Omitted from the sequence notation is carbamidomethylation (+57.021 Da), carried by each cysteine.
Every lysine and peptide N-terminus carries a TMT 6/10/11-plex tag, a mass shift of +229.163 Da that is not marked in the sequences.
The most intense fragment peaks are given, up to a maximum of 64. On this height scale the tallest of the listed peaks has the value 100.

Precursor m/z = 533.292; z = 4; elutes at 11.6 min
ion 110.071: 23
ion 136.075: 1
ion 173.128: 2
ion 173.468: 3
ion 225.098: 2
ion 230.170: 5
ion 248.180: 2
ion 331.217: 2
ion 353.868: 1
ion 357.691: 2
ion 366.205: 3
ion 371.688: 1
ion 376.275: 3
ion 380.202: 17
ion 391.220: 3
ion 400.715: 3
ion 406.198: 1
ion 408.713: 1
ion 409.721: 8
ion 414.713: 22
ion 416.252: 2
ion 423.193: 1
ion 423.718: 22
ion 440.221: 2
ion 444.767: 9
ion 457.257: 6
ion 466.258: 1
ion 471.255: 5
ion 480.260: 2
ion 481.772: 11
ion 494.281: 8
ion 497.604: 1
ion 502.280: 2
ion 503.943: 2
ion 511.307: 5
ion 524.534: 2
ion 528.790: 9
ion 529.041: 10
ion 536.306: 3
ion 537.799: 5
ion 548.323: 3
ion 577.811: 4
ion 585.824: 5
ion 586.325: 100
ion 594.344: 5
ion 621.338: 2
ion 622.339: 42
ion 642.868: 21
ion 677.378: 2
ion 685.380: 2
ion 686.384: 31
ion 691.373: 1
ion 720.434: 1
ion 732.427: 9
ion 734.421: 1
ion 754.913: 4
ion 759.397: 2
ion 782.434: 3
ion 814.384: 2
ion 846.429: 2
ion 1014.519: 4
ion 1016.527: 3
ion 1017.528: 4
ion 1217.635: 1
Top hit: TYQHSLPADRPVCK - 99%
Formula: C88[13C]8H154N24[15N]2O26S
Calculated monoisotopic mass: 2129.1457 Da
Explained intensity: 80%
Bond coverage: 12 of 13
Taxon: Chaetomium thermophilum
Ions assigned:
| m/z | ion |
|---|---|
| 110.071 | immonium H |
| 136.075 | immonium Y |
| 225.098 | int. HS |
| 230.170 | whole tag |
| 331.217 | b1 |
| 371.688 | b4-NH3++ |
| 376.275 | y1 |
| 380.202 | b4++ |
| 391.220 | y8+++ |
| 414.713 | b5-H2O++ |
| 423.718 | b5++ |
| 444.767 | y5++ |
| 471.255 | b6-H2O++ |
| 480.260 | b6++ |
| 494.281 | b2 |
| 502.280 | y6++ |
| 528.790 | b7++ |
| 529.041 | prec-NH3++++ |
| 536.306 | y2 |
| 537.799 | y7++ |
| 577.811 | y8-NH3++ |
| 586.325 | y8++ |
| 594.344 | a3 |
| 622.339 | b3 |
| 642.868 | y9++ |
| 677.378 | y10-H2O++ |
| 686.384 | y10++ |
| 732.427 | y4 |
| 754.913 | y11++ |
| 759.397 | b4 |
| 846.429 | b5 |

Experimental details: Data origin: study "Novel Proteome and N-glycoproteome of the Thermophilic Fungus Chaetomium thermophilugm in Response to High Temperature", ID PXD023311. This sample is of Thermochaetoides thermophila origin. Recorded for this sample: strain: CGMCC 3.17990; material: mycelium; medium: CCM medium; time: 3 days growth; temperature: 30, 50 and 55 °C mixed in one TMT set; fraction: 13. Digestion protease: trypsin. Fragmentation: HCD; instrument: Q Exactive Plus.